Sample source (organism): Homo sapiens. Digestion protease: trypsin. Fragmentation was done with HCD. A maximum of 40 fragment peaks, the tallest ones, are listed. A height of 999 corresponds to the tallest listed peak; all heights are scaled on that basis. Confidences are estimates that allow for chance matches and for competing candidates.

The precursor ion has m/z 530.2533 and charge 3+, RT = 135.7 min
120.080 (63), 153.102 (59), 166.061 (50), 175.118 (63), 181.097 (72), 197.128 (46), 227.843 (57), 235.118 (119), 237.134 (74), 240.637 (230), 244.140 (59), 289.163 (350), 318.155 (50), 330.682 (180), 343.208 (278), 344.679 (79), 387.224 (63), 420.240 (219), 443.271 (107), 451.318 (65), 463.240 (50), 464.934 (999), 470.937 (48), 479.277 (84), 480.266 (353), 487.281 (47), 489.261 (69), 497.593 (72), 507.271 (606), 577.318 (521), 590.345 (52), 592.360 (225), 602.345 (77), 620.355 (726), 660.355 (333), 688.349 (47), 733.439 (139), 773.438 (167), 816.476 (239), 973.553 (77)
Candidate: (+304.21)-DSLIT(+79.97)PHVS(+79.97)R - 0.99
Modified residues: a TMTpro tag on the N-terminus, phosphorylation on T5 and phosphorylation on S9
Formula: C56[13C]7H108N16[15N]2O25P2
Theoretical neutral mass: 1587.7384 Da
Matched intensity: 62%
Bonds covered: 5 of 9
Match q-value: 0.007
Marked peaks: y1 (175.118); int(PH) (235.118); int(HV) (237.134); y4-98^2 (240.637); y2-98 (244.140); y5-98^2 (289.163); y3-98 (343.208); b1 (420.240); a2 (479.277); y4-98 (480.266); b2-18 (489.261); precursor-98^3 (497.593); b2 (507.271); y5-98 (577.318); a3 (592.360); b3-18 (602.345); b3 (620.355); b4 (733.439); b5-98 (816.476)